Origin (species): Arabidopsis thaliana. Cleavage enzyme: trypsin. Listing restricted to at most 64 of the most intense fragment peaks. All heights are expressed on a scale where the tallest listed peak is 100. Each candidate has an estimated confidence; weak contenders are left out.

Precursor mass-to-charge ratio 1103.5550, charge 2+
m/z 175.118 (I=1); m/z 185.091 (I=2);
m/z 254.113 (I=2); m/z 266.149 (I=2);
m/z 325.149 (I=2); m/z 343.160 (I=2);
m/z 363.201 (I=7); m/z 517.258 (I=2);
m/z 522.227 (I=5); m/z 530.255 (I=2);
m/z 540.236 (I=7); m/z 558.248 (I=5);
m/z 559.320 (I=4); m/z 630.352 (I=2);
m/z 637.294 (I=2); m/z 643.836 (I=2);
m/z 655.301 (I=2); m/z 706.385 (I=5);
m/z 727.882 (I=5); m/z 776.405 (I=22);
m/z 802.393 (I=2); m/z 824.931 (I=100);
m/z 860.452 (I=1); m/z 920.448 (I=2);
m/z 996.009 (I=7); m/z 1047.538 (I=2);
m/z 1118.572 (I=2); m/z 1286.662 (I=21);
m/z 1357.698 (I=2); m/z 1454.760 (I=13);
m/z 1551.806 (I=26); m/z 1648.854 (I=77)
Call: GSAPSSAPPPAPAASQTTAPSVTR, high, 99%
Modified residues: none
Elemental formula: C93H152N28O34
Calculated monoisotopic mass: 2205.1026 Da
Error: -3.2 ppm
Explained intensity: 95%
Measured neutral mass: 2205.095 Da
Stretches of unproven order: G1-A3, P4-S6, P12-A13, S15-T18, P20-T23
What each peak is: y1 = 175.118, y5 = 559.320, y6 = 630.352, y10 = 1047.538, y11 = 1118.572, y13 = 1286.662, y13++ = 643.836, y14 = 1357.698, y15 = 1454.760, y15++ = 727.882, y16 = 1551.806, y16++ = 776.405, y17 = 1648.854, y17++ = 824.931, y18++ = 860.452, y21++ = 996.009, b7 = 558.248, b8 = 655.301, b11 = 920.448, b7-H2O = 540.236, b8-H2O = 637.294, a7 = 530.255, int PS = 185.091, int APP = 266.149, int SAPS = 343.160, int APPP = 363.201